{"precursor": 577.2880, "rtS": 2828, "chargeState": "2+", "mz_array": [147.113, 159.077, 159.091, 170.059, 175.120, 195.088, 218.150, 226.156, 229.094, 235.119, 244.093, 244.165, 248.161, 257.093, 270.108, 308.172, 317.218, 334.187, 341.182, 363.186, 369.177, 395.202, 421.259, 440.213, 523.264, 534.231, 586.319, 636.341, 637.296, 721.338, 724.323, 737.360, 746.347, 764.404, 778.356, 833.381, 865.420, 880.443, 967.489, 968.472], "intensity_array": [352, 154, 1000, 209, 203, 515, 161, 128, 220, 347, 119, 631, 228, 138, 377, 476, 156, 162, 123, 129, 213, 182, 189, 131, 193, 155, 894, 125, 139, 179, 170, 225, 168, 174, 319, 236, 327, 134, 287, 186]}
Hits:
1. WSDTSPHVPK	90%
Calculated mass: 1152.5564 Da | Error: +4.4 ppm | Cleavages seen: 4 of 9 | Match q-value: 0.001 | Organism: Rattus norvegicus | Neutral mass: 1152.561 Da | Residues the ladder does not order: D3-V8
Annotated peaks: y(1) at 147.113, immonium W at 159.091, y(2)-18 at 226.156, y(2) at 244.165, internal PHV at 334.187, y(8) at 880.443, y(9) at 967.489
Apparently also in the isolation window: GHIISDGGC[Carbamidomethyl]SC[Carbamidomethyl]PGDVAK (3+), giving b(2) at 195.088, y(2) at 218.150, b(3) at 308.172, y(3) at 317.218, y(6) at 586.319, b(8) at 737.360, y(7) at 746.347, y(8) at 833.381

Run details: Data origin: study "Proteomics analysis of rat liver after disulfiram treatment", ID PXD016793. Material from Rattus norvegicus was analysed. Recorded for this sample: strain: Sprague-Dawley; material: liver; treatment: none (standard diet alone); dose: 0 mg/kg body weight; medium: standard diet; time: 12 weeks. The proteins had been digested by trypsin. The instrument was Q Exactive, and the fragmentation method was HCD.